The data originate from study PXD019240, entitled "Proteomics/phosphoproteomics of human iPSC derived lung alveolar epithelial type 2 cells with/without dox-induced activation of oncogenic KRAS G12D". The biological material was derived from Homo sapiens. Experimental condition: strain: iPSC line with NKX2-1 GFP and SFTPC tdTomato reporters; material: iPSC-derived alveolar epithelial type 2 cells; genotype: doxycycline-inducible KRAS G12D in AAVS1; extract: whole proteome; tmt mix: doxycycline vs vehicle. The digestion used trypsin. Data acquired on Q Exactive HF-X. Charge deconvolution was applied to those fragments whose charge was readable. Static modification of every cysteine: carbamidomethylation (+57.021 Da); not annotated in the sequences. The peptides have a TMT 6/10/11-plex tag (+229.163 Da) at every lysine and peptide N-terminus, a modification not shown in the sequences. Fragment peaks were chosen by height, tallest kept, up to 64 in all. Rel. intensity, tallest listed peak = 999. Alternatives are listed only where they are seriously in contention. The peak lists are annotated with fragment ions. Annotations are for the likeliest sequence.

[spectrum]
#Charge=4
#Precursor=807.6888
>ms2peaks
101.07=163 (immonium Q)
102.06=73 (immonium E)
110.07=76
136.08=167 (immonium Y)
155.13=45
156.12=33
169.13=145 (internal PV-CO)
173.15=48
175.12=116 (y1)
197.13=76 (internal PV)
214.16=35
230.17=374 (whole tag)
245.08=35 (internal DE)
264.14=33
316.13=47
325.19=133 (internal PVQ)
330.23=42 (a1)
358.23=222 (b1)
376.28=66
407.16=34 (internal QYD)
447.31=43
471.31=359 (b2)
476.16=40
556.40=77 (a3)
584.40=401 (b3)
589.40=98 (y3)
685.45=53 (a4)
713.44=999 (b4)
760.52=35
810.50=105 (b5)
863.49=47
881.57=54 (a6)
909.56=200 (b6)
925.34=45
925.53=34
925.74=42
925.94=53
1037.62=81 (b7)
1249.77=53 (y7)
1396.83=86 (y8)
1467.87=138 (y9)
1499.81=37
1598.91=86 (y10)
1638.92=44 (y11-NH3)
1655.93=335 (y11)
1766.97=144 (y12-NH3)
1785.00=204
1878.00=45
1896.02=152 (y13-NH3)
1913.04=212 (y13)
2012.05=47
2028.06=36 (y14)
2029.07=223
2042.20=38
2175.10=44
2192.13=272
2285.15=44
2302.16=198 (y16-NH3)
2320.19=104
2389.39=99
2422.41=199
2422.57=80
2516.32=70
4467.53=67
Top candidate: QLIEPVQYDEQGMAFSKSEGKR, 0.99
PTMs: only the fixed ones
Monoisotopic mass: 3226.7265 Da
Precursor mass error: -0.1 ppm
Cleavages seen: 16 of 21
Protein match: Small ribosomal subunit protein uS9m (MRPS9, P82933)
Organism: Homo sapiens
Neutral mass: 3226.726 Da
Order not fixed by the main ion series: E10-Q11, S16-E19, G20-K21